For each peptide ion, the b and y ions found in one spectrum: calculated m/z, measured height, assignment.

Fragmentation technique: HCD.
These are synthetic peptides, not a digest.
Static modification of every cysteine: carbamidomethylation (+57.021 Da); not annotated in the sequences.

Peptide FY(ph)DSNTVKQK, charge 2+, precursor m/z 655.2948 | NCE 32
147.1128   27 y1
275.1714   38 y2
391.1053   98 b2
402.7323   6 y7++
403.2664   71 y3
460.2458   7 y8++
502.3347   23 y4
506.1323   70 b3
581.7606   33 y9++
593.1643   17 b4
603.3824   24 y5
707.2073   11 b5
717.4254   19 y6
804.4574   47 y7
808.2549   12 b6
907.3234   10 b7
919.4843   100 y8
1035.4183   3 b8
1162.5140   22 y9
1163.4769   22 b9

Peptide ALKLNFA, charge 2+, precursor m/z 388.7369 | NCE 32
185.1284   39 b2
237.1234   79 y2
313.2234   17 b3
426.3075   37 b4
540.3504   80 b5
592.3453   100 y5
687.4188   16 b6
705.4294   20 y6

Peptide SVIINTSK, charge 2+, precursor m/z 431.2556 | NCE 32
147.1128   9 y1
187.1077   71 b2
234.1448   27 y2
300.1918   6 b3
335.1925   38 y3
338.2054   3 y6++
449.2354   73 y4
562.3195   70 y5
675.4036   100 y6

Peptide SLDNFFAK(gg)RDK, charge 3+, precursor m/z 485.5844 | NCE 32
147.1128   5 y1
201.1234   16 b2
262.1397   1 y2
316.1503   1 b3
366.2116   4 y5++
418.2408   5 y3
439.7458   11 y6++
513.2800   22 y7++
570.3015   28 y8++
627.8149   100 y9++
660.3787   11 y4
684.3569   8 y10++
731.4158   30 y5
878.4843   32 y6
1025.5527   7 y7

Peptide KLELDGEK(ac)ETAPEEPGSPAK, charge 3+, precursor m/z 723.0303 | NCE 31
147.1128   15 y1
242.1863   4 b2
315.2027   13 y3
371.2289   5 b3
456.2271   42 y9++
478.2584   5 b8++
484.3130   5 b4
491.7456   4 y10++
556.3090   39 y6
599.3399   11 b5
685.3515   12 y7
785.4039   13 b7
814.3941   10 y8
911.4469   100 y9
955.5095   10 b8
982.4840   13 y10
1083.5317   5 y11
1084.5521   9 b9
1256.6368   11 b11

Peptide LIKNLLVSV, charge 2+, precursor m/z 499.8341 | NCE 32
118.0863   45 y1
205.1183   100 y2
227.1754   15 b2
304.1867   7 y3
355.2704   7 b3
469.3133   19 b4
582.3973   20 b5
695.4814   31 b6
772.4927   18 y7
794.5499   22 b7
885.5768   4 y8

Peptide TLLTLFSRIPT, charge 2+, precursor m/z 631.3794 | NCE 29
120.0655   2 y1
215.1390   100 b2
217.1183   80 y2
328.2231   21 b3
330.2024   4 y3
417.2476   5 y7++
429.2708   17 b4
466.7818   5 b8++
486.3035   13 y4
523.3239   1 b9++
542.3548   5 b5
571.8502   2 b10++
573.3355   45 y5
689.4232   2 b6
720.4039   93 y6
833.4880   48 y7
932.5564   18 b8
934.5356   76 y8
1045.6405   44 b9
1047.6198   48 y9

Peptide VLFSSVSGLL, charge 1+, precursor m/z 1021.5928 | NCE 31
213.1598   100 b2
302.2074   14 y3
360.2282   58 b3
389.2395   15 y4
447.2602   48 b4
534.2922   50 b5
633.3607   27 b6
720.3926   14 b7
777.4141   15 b8

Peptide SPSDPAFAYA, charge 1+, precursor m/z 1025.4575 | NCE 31
185.0921   28 b2
253.1183   22 y2
387.1510   100 b4
484.2038   13 b5
555.2409   72 b6
639.3137   56 y6
702.3093   74 b7
773.3464   69 b8
936.4098   17 b9

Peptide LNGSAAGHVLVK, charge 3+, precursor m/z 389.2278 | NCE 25
147.1128   88 y1
228.1343   36 b2
246.1812   34 y2
298.2000   7 y5++
326.7107   26 y6++
359.2653   21 y3
362.2292   42 y7++
397.7478   67 y8++
441.2638   33 y9++
458.3337   19 y4
469.7745   97 y10++
526.7960   52 y11++
595.3926   21 y5
652.4141   100 y6
723.4512   85 y7
794.4883   55 y8
807.4108   8 b9
881.5203   11 y9
938.5418   7 y10

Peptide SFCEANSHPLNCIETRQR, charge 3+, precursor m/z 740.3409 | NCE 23
175.1190   2 y1
235.1077   24 b2
280.6668   7 y4++
395.1384   22 b3
524.1810   14 b4
538.7669   3 y8++
595.2181   9 b5
643.8353   71 y10++
709.2848   2 b12++
712.3648   45 y11++
755.8808   52 y12++
796.2930   7 b7
812.9023   69 y13++
848.4208   83 y14++
912.9421   76 y15++
933.3519   14 b8
992.9575   100 y16++
1022.9518   2 b17++